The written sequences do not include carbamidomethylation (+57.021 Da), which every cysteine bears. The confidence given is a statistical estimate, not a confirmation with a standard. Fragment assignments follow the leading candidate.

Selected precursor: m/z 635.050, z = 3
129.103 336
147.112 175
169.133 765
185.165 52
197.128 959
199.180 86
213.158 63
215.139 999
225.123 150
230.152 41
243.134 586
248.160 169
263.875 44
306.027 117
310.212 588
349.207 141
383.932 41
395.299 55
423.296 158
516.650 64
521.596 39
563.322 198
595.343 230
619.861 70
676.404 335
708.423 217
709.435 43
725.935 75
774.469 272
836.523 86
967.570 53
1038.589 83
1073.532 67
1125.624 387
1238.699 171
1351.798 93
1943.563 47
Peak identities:
147.112 → y1 +K
248.160 → y2 +T
349.207 → y3 +T
595.343 → y5 +FV
708.423 → y6 +I
836.523 → y7 +K
967.570 → y8 +M
1038.589 → y9 +A
1125.624 → y10 +S
563.322 → y10^2+
1238.699 → y11 +I
619.861 → y11^2+
1351.798 → y12 +L
676.404 → y12^2+
725.935 → y13^2+ +V
774.469 → y14^2+ +P
243.134 → b2 +EL
129.103 → y1-H2O
230.152 → y2-H2O
225.123 → b2-H2O
215.139 → a2
169.133 → internal PV-CO
185.165 → internal VL-CO
197.128 → internal PV
213.158 → internal VL
310.212 → internal LPV
423.296 → internal LLPV
Best candidate: ELLPVLISAMKIFVTTK (high)
Mods: none
Elemental formula: C90H155N19O23S
Intensity explained: 93%
Source protein: Vinculin (VCL, P18206)
Position in protein: 200-216
Species: Homo sapiens
Order not fixed by the main ion series: E1-L2, F13-V14

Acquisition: Origin (species): Homo sapiens. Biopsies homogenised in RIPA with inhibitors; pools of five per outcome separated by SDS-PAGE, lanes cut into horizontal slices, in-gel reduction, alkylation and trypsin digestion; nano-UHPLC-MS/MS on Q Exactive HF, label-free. Sample conditions: run type: fraction series; material: kidney cortex biopsy, pooled; fraction: gel slice 06. Proteins were digested with trypsin. Instrument = Q Exactive HF.